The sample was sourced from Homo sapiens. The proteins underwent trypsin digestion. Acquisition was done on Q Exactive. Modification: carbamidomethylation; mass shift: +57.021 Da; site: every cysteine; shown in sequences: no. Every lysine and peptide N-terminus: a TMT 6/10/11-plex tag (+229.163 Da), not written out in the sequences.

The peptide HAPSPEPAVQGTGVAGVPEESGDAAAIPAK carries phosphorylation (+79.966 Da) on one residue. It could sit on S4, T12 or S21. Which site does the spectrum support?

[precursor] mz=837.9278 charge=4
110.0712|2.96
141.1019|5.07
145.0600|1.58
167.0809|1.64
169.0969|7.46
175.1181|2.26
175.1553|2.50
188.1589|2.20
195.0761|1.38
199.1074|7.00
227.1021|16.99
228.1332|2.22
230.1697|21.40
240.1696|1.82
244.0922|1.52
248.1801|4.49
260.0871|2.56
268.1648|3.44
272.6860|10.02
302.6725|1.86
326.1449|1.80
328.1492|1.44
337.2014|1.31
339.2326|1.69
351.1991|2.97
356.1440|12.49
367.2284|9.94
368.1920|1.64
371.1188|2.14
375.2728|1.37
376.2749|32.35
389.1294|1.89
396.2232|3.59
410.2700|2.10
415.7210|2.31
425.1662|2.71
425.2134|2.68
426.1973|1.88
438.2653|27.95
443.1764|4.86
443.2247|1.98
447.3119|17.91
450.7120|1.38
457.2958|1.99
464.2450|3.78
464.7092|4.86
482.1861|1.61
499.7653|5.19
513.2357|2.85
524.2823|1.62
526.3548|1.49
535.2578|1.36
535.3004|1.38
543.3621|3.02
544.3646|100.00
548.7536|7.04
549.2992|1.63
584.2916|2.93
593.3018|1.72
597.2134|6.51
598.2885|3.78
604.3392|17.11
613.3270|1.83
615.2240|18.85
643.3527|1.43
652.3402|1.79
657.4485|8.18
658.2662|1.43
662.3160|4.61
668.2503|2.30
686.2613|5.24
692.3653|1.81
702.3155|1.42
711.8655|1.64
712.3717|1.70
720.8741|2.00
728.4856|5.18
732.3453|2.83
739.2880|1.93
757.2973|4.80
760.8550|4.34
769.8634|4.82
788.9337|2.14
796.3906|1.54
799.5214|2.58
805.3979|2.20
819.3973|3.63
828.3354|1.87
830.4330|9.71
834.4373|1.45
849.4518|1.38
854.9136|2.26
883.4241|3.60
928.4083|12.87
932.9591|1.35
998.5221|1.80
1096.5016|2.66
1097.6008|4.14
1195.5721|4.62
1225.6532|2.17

S4, not T12, is consistent with b6^2 at 464.7092, b8^2 at 548.7536 and b6 at 928.4083. It is S4, and not S21, that fits b6^2 at 464.7092, b8^2 at 548.7536 and b6 at 928.4083. The modification lies on S4, hence HAPS[Phospho]PEPAVQGTGVAGVPEESGDAAAIPAK.

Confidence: 99%
Peak labels:
110.0712	Imm-H
141.1019	int AP-CO
145.0600	int SG
169.0969	int AP
199.1074	int PE-CO
227.1021	int PE
228.1332	int VQ
230.1697	cleaved tag
244.0922	int GDA
260.0871	int SGD
268.1648	b3^2
272.6860	y3^2
302.6725	b4-H3PO4^2
339.2326	a1
351.1991	b5-H3PO4^2
356.1440	int PEE
367.2284	b1
376.2749	y1
389.1294	int ESGD
396.2232	int PAVQ
410.2700	a2
415.7210	b6-H3PO4^2
438.2653	b2
443.1764	int PEES
447.3119	y2
464.2450	b7-H3PO4^2
464.7092	b6^2
499.7653	b8-H3PO4^2
513.2357	b7^2
526.3548	y3-H2O
544.3646	y3
548.7536	b8^2
549.2992	b9-H3PO4^2
598.2885	b9^2
604.3392	b4-H3PO4
613.3270	b10-H3PO4^2
615.2240	int PEESGD
657.4485	y4
662.3160	b10^2
692.3653	b12-H3PO4^2
702.3155	b4
720.8741	b13-H3PO4^2
728.4856	y5
732.3453	b12-H2O^2
760.8550	b13-H2O^2
769.8634	b13^2
799.5214	y6
819.3973	b14^2
830.4330	b6-H3PO4
834.4373	b16-H3PO4^2
854.9136	b15^2
883.4241	b16^2
928.4083	b6
932.9591	b17^2
998.5221	b8-H3PO4
1096.5016	b8
1097.6008	b9-H3PO4
1195.5721	b9
1225.6532	b10-H3PO4